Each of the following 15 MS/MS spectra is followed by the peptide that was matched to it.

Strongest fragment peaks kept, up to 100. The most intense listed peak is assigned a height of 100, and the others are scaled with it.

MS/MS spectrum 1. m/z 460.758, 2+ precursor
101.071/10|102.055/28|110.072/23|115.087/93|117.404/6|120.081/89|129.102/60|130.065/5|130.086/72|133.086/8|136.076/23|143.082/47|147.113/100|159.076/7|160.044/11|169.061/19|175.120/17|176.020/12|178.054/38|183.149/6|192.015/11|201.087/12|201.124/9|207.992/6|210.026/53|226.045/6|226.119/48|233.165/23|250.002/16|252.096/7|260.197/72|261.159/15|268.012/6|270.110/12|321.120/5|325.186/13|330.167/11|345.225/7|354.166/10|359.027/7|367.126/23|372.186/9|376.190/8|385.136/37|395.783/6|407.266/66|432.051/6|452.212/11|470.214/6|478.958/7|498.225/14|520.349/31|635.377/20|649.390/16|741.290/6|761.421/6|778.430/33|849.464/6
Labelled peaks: immonium E at 102.055, a2+ at 115.087, immonium F at 120.081, y1-H2O+ at 129.102, y1-NH3+ at 130.086, b2+ at 143.082, y1+ at 147.113, internal-AE at 201.087, internal-LF-CO at 233.165, y2+ at 260.197, internal-LF at 261.159, y3+ at 407.266, y4+ at 520.349, y5+ at 649.390, y6+ at 778.430, y7+ at 849.464
Top candidate: AAEELFLK
Est. probability: 99%
Bond coverage: 7 of 7
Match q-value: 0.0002
Residues the ladder does not order: none

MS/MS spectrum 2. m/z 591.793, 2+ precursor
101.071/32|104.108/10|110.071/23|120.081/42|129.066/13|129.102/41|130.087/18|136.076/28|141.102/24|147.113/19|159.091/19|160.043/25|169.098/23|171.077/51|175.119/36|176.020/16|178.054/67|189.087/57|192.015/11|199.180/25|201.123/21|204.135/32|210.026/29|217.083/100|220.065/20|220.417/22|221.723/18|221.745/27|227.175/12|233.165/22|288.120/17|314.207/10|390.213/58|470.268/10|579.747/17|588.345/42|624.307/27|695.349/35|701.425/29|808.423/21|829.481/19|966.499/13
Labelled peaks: y1-H2O+ at 129.102, y1-NH3+ at 130.087, immonium Y at 136.076, y1+ at 147.113, immonium W at 159.091, a2+ at 189.087, y2+ at 204.135, b2+ at 217.083, b3+ at 288.120, y3+ at 390.213, y5+ at 624.307, y6+ at 695.349, y7+ at 808.423, y9+ at 966.499
Top candidate: TDASLAYAWGK
Est. probability: 99%
Bond coverage: 8 of 10
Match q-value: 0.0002
Residues the ladder does not order: T1-D2, Y7-A8

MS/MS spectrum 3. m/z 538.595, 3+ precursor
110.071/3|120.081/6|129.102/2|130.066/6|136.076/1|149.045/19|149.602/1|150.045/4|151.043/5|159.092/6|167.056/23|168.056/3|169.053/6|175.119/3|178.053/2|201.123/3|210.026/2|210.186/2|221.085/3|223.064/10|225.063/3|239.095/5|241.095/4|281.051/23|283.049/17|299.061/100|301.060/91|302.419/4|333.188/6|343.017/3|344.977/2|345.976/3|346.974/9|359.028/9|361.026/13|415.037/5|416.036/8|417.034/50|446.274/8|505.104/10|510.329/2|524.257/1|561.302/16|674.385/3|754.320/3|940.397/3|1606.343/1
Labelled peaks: immonium H at 110.071, immonium F at 120.081, immonium W at 159.092, y1+ at 175.119, y3+ at 333.188, y4+ at 446.274, b5+ at 524.257, y5+ at 561.302, y6+ at 674.385, b7+ at 754.320, b8+ at 940.397
Top candidate: APAHFDDWLDIGTR
Est. probability: 90%
Bond coverage: 7 of 13
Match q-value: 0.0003
Residues the ladder does not order: A1-F5, G12-T13

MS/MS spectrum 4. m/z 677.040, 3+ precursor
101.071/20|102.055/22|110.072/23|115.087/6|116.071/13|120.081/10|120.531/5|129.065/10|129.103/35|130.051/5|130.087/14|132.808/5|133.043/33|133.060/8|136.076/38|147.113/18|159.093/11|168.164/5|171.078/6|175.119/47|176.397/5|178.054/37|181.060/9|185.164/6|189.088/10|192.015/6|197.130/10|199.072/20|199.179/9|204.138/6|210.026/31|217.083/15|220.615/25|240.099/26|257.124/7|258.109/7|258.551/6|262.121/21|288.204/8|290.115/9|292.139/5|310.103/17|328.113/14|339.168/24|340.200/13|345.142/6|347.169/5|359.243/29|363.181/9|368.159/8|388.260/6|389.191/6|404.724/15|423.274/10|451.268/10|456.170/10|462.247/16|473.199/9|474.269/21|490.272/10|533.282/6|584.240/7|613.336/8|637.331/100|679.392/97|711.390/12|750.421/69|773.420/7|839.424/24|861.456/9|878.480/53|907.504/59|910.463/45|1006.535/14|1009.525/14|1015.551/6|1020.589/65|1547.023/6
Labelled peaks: immonium H at 110.072, y1-H2O+ at 129.103, y1-NH3+ at 130.087, immonium C(cam) at 133.043, immonium Y at 136.076, y1+ at 147.113, a2+ at 199.179, y7++ at 340.200, internal-PGHA at 363.181, y4+ at 388.260, b7++ at 404.724, a4+ at 423.274, b4+ at 451.268, internal-PGHAV at 462.247, y7+ at 679.392, b6+ at 711.390, y8+ at 839.424, b8+ at 907.504, y9+ at 910.463, y10+ at 1009.525, b9+ at 1020.589
Top candidate: LLSHPYPVIVAC[+57.0215]PGHAVAK
Est. probability: 99%
Bond coverage: 10 of 18
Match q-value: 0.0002
Residues the ladder does not order: L1-H4, P5-Y6, P13-H15, A16-A18

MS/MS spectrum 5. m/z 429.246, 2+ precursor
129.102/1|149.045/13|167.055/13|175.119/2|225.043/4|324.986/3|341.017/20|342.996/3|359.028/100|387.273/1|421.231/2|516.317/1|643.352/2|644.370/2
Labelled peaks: y1+ at 175.119, y6+ at 643.352
Top candidate: LTTGNPVR
Est. probability: 90%
Bond coverage: 2 of 7
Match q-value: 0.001
Residues the ladder does not order: L1-T2, T3-V7

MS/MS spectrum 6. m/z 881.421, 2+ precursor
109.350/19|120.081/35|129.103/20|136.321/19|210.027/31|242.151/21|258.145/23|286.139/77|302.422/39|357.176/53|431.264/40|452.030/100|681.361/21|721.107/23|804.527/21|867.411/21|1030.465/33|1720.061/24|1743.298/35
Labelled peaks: immonium F at 120.081, y1-H2O+ at 129.103, internal-GIA at 242.151, a3+ at 258.145, b3+ at 286.139, b4+ at 357.176, y5+ at 431.264, y7+ at 681.361, y9+ at 867.411, y10+ at 1030.465
Top candidate: DGIALFDYGESYGGLGK
Est. probability: 90%
Bond coverage: 6 of 16
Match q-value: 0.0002
Residues the ladder does not order: D1-I3, L5-D7, G9-E10, S11-Y12, G13-K17

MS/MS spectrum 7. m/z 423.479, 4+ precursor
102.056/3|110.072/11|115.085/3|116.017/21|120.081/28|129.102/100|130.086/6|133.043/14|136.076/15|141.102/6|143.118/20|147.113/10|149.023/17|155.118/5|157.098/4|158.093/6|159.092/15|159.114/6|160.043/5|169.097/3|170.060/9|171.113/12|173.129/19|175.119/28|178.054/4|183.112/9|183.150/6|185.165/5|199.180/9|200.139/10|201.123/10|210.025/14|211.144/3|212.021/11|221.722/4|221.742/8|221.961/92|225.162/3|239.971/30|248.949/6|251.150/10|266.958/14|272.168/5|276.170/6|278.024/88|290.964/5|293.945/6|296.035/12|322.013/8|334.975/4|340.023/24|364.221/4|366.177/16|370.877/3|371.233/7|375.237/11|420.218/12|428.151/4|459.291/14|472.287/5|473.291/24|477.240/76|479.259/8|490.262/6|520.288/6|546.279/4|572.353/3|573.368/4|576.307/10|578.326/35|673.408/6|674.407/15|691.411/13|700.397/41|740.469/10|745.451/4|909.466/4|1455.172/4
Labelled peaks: immonium E at 102.056, immonium F at 120.081, immonium C(cam) at 133.043, y1-NH3+ at 158.093, y1+ at 175.119, b2-NH3+ at 225.162, b3+ at 371.233, y3+ at 375.237, y4+ at 490.262, y6+ at 700.397
Top candidate: KLEAC[+57.0215]GGFKPIDTVR
Est. probability: 90%
Bond coverage: 5 of 14
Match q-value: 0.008
Residues the ladder does not order: K1-E3, A4-K9, P10-I11, T13-V14

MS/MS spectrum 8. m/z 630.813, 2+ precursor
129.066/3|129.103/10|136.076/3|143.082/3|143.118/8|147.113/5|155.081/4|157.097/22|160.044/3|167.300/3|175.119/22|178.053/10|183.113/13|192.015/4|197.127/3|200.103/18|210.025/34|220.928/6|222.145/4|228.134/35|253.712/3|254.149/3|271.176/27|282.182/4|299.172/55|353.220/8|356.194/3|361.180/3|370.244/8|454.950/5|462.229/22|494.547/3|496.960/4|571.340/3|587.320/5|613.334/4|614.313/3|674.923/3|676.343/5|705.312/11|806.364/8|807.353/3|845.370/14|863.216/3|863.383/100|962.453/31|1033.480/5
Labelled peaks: internal-GA at 129.066, a2+ at 129.103, internal-AA at 143.082, b2+ at 157.097, y1+ at 175.119, internal-GAA at 200.103, b3+ at 228.134, a4+ at 271.176, b4+ at 299.172, y3+ at 361.180, y4+ at 462.229, b8+ at 613.334, y7+ at 705.312, y8+ at 806.364, y9-H2O+ at 845.370, y9+ at 863.383, y10+ at 962.453, y11+ at 1033.480
Top candidate: VGAAVGTGADTGER
Est. probability: 99%
Bond coverage: 10 of 13
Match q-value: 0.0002
Residues the ladder does not order: V1-G2, A9-D10, G12-E13

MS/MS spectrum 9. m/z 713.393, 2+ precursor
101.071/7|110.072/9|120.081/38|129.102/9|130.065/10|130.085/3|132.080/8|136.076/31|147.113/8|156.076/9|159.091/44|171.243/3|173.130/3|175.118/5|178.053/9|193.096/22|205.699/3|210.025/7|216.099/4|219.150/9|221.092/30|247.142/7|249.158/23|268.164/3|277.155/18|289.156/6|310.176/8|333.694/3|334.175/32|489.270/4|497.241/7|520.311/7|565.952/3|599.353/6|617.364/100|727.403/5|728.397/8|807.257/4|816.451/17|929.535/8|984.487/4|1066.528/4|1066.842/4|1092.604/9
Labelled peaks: immonium Q at 101.071, y1-H2O+ at 129.102, y1-NH3+ at 130.085, immonium Y at 136.076, y1+ at 147.113, a2+ at 193.096, b2+ at 221.092, internal-YI-CO at 249.158, internal-YI at 277.155, y2+ at 310.176, b3+ at 334.175, b4+ at 497.241, y4+ at 520.311, y5+ at 617.364, y6-NH3+ at 728.397, y7+ at 816.451, y8+ at 929.535, y9+ at 1092.604
Top candidate: GYIYIAQPPLYK
Est. probability: 99%
Bond coverage: 8 of 11
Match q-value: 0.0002
Residues the ladder does not order: G1-Y2, A6-Q7, P9-L10

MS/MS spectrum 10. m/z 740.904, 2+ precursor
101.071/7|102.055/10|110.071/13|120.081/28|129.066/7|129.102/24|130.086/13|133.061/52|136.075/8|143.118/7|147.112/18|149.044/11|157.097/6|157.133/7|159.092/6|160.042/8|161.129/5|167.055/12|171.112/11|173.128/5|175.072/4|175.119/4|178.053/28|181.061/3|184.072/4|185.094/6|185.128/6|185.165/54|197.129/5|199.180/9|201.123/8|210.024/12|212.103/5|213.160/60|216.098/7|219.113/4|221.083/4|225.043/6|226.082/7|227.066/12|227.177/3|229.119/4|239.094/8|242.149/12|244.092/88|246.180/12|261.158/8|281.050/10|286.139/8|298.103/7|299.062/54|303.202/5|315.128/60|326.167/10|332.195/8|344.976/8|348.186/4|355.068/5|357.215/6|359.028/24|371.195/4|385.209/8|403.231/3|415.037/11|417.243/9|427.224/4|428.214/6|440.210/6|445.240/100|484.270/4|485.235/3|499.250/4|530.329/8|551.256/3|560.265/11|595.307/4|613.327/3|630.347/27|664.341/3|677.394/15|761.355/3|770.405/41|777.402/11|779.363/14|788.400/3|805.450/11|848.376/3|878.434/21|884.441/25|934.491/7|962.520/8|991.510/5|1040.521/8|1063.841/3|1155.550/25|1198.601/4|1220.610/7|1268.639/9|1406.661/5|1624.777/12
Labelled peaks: y1-H2O+ at 129.102, y1-NH3+ at 130.086, y1+ at 147.112, a2+ at 185.165, b2+ at 213.160, y2+ at 261.158, internal-IDG at 286.139, internal-PLD at 326.167, y3+ at 348.186, internal-IDGV at 385.209, y4-H2O+ at 427.224, y4-NH3+ at 428.214, internal-NPLD at 440.210, y4+ at 445.240, y5+ at 560.265, y7+ at 770.405, y8+ at 884.441, y10+ at 1040.521, y11+ at 1155.550, y12+ at 1268.639
Top candidate: VLIDGVNPLDPSNK
Est. probability: 99%
Bond coverage: 10 of 13
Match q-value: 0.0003
Residues the ladder does not order: V1-L2, G5-V6, P8-L9

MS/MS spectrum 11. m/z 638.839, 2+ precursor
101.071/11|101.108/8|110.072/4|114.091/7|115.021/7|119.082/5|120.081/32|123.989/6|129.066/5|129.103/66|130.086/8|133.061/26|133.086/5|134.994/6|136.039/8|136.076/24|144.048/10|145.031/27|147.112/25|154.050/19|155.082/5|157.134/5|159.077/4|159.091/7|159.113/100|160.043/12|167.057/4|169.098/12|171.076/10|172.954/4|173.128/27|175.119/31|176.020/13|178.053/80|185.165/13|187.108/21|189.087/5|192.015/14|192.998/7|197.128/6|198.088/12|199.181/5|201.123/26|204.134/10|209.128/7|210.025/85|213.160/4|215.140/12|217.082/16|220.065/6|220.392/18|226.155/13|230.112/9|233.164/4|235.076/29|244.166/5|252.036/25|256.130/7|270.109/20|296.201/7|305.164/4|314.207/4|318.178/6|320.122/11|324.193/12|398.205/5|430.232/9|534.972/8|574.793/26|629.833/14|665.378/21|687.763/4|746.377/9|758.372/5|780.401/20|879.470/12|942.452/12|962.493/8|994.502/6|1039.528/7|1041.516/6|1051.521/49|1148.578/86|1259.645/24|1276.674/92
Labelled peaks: a1+ at 101.108, immonium F at 120.081, y1+ at 175.119, b2-NH3+ at 209.128, b2+ at 226.155, internal-PGD at 270.109, y2-NH3+ at 305.164, b4+ at 398.205, y10++ at 574.793, precursor-H2O++ at 629.833, y5+ at 665.378, y6+ at 780.401, y7+ at 879.470, y8+ at 994.502, y9+ at 1051.521, y10+ at 1148.578, precursor+ at 1276.674
Top candidate: KPGDVDMVIFR
Est. probability: 99%
Bond coverage: 7 of 10
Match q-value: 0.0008
Residues the ladder does not order: M7-F10

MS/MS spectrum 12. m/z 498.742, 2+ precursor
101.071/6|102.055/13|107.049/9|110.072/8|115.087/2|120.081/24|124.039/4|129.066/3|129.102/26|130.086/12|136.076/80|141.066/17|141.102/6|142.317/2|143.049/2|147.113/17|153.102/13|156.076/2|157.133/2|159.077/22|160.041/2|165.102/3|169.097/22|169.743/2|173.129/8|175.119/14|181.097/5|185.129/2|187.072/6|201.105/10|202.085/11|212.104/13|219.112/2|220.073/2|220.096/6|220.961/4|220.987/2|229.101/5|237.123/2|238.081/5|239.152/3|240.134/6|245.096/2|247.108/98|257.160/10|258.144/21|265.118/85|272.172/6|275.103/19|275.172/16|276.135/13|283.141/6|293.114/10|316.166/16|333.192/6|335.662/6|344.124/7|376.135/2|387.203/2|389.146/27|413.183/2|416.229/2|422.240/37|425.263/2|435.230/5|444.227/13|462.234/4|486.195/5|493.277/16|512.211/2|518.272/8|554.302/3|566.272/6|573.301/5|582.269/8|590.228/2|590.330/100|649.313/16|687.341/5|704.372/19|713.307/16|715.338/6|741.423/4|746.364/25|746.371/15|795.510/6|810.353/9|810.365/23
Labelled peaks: immonium Q at 101.071, a1+ at 102.055, immonium F at 120.081, y1-H2O+ at 129.102, y1-NH3+ at 130.086, immonium Y at 136.076, internal-PA-CO at 141.102, y1+ at 147.113, internal-PA at 169.097, internal-NP at 212.104, internal-AF at 219.112, y2-H2O+ at 257.160, y2-NH3+ at 258.144, a2+ at 265.118, b2-H2O+ at 275.103, y2+ at 275.172, internal-FQ at 276.135, internal-NPA at 283.141, b2+ at 293.114, internal-PAF at 316.166, b3-H2O+ at 389.146, y3+ at 422.240, internal-PAFQ at 444.227, b4-H2O+ at 486.195, y4+ at 493.277, y5-NH3+ at 573.301, y5+ at 590.330, y6-NH3+ at 687.341, y6+ at 704.372
Top candidate: EYNPAFQK
Est. probability: 99%
Bond coverage: 6 of 7
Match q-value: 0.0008
Residues the ladder does not order: E1-Y2

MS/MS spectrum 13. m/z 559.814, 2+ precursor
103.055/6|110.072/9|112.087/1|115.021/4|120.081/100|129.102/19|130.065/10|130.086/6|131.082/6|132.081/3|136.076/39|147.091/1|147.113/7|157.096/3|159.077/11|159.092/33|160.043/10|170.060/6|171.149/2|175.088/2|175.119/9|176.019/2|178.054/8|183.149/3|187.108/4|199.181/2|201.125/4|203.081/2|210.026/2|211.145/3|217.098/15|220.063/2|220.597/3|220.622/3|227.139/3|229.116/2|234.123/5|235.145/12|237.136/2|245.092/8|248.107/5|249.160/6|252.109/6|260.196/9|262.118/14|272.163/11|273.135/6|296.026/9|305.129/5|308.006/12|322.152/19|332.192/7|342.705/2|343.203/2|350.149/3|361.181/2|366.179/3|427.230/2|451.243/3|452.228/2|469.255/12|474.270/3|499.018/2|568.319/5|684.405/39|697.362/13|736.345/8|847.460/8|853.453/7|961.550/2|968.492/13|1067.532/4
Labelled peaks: immonium R-NH3 at 112.087, a2+ at 131.082, immonium Y at 136.076, b2+ at 159.077, y1+ at 175.119, b3+ at 272.163, y6++ at 342.705, y3+ at 361.181, y4+ at 474.270, y6+ at 684.405, y7+ at 847.460
Top candidate: SALYPLIGER
Est. probability: 98%
Bond coverage: 6 of 9
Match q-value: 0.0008
Residues the ladder does not order: S1-A2, P5-L6, G8-E9

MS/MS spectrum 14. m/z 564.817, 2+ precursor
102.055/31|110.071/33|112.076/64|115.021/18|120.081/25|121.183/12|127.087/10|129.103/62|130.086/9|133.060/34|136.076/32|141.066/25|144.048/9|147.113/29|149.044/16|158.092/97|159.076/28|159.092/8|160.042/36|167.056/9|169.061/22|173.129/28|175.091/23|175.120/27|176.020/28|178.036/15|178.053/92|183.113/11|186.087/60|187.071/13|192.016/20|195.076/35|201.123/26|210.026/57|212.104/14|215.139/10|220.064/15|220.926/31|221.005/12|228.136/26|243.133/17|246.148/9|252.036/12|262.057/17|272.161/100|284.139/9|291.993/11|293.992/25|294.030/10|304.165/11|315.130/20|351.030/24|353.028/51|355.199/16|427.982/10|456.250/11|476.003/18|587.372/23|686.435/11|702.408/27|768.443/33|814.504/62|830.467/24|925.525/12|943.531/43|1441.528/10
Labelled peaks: immonium E at 102.055, y1-H2O+ at 129.103, y1-NH3+ at 130.086, y1+ at 147.113, a2+ at 158.092, b2-NH3+ at 169.061, b2+ at 186.087, internal-GAV at 228.136, b3+ at 315.130, y5+ at 587.372, y8+ at 814.504
Top candidate: NAEGAVVEVLK
Est. probability: 99%
Bond coverage: 4 of 10
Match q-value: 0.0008
Residues the ladder does not order: N1-A2, G4-V6, V7-L10

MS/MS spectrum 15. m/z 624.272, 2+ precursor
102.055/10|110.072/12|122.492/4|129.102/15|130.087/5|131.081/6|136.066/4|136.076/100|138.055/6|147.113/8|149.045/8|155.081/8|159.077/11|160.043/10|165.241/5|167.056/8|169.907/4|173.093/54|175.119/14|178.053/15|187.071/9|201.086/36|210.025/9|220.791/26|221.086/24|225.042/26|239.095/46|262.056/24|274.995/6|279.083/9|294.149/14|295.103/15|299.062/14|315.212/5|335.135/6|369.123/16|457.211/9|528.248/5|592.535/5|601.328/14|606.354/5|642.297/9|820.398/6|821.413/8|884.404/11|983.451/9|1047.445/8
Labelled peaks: immonium E at 102.055, y1-H2O+ at 129.102, y1-NH3+ at 130.087, immonium Y at 136.076, y1+ at 147.113, a2+ at 173.093, b2+ at 201.086, y2+ at 294.149, internal-YGN at 335.135, y3+ at 457.211, y4+ at 528.248, y5+ at 642.297, y8-CH4SO+ at 820.398, y8+ at 884.404, y9+ at 1047.445
Top candidate: AEYGNANAYM[+15.9949]K
Est. probability: 99%
Bond coverage: 7 of 10
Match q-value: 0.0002
Residues the ladder does not order: A1-E2, G4-A6

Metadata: Cleavage enzyme: trypsin. Measured on Orbitrap Fusion. Fragment m/z values are singly charged equivalents where a charge could be assigned, and as recorded otherwise.